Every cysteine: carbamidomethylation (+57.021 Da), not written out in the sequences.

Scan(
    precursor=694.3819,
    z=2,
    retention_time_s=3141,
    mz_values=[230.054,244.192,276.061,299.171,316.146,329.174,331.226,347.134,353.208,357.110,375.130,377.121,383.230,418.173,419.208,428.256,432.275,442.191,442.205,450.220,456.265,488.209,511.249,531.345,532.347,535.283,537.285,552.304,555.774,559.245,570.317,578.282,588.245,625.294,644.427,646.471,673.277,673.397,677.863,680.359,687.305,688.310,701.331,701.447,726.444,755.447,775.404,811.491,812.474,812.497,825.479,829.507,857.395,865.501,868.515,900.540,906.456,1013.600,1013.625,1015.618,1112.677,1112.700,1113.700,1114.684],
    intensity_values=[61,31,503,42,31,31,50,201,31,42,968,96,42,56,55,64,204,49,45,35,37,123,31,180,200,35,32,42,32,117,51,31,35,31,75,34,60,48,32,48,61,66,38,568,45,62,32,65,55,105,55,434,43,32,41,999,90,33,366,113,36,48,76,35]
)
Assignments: 331.226 -> y(3) +ALK; 432.275 -> y(4) +T; 531.345 -> y(5) +V; 644.427 -> y(6) +I; 701.447 -> y(7) +G; 829.507 -> y(8) +Q; 900.540 -> y(9) +A; 1013.625 -> y(10) +I; 1112.700 -> y(11) +V; 276.061 -> b(2) +CD; 375.130 -> b(3) +V; 488.209 -> b(4) +I; 559.245 -> b(5) +A; 687.305 -> b(6) +Q; 811.491 -> y(8)-H2O; 812.474 -> y(8)-NH3; 347.134 -> a(3)
Candidate sequences:
#1 CDVIAQGIVTALK (almost certain, 99%)
Modified residues: only the fixed ones
Formula: C60H106N16O19S
Theoretical neutral mass: 1386.7541 Da
Precursor error: -3.5 ppm
Share of listed intensity explained: 68%
Bonds covered: 9 of 12
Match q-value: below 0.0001

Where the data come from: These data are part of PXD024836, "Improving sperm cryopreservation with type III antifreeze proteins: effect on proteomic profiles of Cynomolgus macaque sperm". The sample: organism: Macaca fascicularis; material: sperm. Cleavage enzyme: trypsin. Which instrument? timsTOF Pro.